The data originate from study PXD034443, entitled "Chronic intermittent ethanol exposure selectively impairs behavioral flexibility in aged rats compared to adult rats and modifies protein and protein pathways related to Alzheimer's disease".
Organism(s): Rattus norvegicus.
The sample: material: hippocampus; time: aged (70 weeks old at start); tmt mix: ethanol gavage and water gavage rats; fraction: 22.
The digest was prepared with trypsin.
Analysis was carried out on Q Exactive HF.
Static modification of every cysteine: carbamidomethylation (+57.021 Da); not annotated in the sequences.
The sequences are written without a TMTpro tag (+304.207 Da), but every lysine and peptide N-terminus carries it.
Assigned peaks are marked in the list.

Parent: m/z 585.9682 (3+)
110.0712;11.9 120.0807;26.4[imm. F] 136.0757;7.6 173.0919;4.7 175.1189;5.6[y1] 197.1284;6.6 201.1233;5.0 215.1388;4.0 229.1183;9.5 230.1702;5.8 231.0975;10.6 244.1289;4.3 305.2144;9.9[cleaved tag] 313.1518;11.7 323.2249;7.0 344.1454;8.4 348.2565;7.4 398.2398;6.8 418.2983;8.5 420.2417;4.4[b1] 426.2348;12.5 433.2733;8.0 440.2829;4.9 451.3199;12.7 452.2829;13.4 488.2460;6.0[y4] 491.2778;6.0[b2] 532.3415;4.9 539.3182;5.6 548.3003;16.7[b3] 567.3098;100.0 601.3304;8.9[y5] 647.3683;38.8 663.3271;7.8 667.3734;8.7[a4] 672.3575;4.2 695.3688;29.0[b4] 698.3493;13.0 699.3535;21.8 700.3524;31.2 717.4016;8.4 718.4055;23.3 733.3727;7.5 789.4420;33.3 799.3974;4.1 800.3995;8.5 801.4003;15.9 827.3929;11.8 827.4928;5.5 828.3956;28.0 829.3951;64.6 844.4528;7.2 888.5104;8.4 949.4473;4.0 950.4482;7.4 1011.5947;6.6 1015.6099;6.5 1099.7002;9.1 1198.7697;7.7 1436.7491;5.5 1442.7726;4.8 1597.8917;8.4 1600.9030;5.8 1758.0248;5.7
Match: DAGFISEMLESPR
Probability: 90%
PTMs: only the fixed ones | Molecular formula: C70[13C]7H123N17[15N]2O25S | Mass error: -0.3 ppm | Intensity explained: 15% | Bonds covered: 7 of 12 | Protein match: Serine/threonine-protein kinase LMTK2 (Lmtk2, D3ZBH5) | Residues: 744-756